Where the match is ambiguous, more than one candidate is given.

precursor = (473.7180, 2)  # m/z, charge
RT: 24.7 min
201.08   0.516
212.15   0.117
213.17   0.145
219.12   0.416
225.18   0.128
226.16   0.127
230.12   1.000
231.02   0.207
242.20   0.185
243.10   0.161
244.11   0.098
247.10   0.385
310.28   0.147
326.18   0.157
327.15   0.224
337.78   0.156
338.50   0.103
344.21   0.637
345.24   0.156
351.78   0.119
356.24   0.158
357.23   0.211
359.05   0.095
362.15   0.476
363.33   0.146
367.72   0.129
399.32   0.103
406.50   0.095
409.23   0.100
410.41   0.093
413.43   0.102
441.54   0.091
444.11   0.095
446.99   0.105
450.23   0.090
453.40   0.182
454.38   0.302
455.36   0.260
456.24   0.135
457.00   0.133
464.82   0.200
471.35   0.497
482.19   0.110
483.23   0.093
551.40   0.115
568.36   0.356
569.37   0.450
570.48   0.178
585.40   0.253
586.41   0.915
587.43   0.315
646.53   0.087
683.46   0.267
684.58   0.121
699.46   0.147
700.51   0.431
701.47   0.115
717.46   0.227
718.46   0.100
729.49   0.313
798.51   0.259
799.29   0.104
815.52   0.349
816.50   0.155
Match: MDDLKNPN - confident, 98%
Elemental formula: C38H63N11O15S | Calculated monoisotopic mass: 945.4226 Da | Precursor error: -1.2 ppm | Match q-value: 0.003 | Residues the ladder does not order: L4-K5, P7-N8
Assigned peaks: 230.12 y2 | 344.21 y3 | 585.40 y5 | 700.51 y6 | 815.52 y7 | 247.10 b2 | 362.15 b3 | 717.46 b6 | 212.15 y2-H2O | 213.17 y2-NH3 | 326.18 y3-H2O | 327.15 y3-NH3 | 219.12 a2 | 464.82 p-H2O 2+ | 363.33 b3 M+1 | 701.47 y6 M+1 | 718.46 b6 M+1 | 816.50 y7 M+1

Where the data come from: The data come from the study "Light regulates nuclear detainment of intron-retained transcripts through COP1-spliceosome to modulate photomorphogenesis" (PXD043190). Organism: Arabidopsis thaliana. Sample details: genotype: DCS4 overexpression (Flag tag); treatment: immunoprecipitation bait DCS4 (Flag tag). The sample was digested using trypsin. Fragmentation: HCD; instrument: Orbitrap Fusion. Expect fragment mass errors of up to 0.5 m/z.